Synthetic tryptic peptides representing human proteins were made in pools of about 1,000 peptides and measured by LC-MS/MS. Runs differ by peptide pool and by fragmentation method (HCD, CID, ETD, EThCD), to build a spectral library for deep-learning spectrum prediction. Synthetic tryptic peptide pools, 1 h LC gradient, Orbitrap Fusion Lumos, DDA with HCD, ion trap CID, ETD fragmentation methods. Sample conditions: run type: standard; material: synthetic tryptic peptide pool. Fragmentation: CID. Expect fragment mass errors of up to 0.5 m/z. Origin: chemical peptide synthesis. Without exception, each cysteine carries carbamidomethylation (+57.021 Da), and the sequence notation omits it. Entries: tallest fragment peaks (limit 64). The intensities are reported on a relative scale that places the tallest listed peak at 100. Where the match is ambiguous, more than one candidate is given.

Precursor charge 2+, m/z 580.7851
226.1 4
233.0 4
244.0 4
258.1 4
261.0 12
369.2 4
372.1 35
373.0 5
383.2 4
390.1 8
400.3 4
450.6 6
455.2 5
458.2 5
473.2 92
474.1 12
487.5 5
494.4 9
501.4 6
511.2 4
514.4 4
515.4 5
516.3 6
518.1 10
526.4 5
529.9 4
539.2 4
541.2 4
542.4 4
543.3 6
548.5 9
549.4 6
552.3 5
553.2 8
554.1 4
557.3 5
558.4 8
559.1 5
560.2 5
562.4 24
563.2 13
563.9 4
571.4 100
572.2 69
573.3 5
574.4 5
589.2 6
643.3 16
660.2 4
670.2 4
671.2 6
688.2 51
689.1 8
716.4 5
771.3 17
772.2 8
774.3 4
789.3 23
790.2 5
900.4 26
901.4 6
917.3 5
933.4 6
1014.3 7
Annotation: 233.0 a2, 258.1 y2-NH3, 261.0 b2, 372.1 y3 or b3-H2O, 390.1 b3, 450.6 y8^2+, 455.2 y4-H2O, 473.2 y4, 474.1 y4 M+1, 518.1 b4, 571.4 p-H2O^2+, 589.2 b5, 643.3 y6, 660.2 a6, 670.2 b6-H2O, 671.2 b6-NH3, 688.2 b6, 689.1 b6 M+1, 771.3 y7 or b7-H2O, 789.3 b7, 790.2 b7 M+1, 900.4 y8, 901.4 y8 M+1, 1014.3 b9
Candidate: MEEQAVTPQK
Reliability: 0.99
Mass error: +1.1 ppm
Bond coverage: 7 of 9
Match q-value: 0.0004
Neutral mass: 1159.556 Da
Residues the ladder does not order: M1-E2, P8-Q9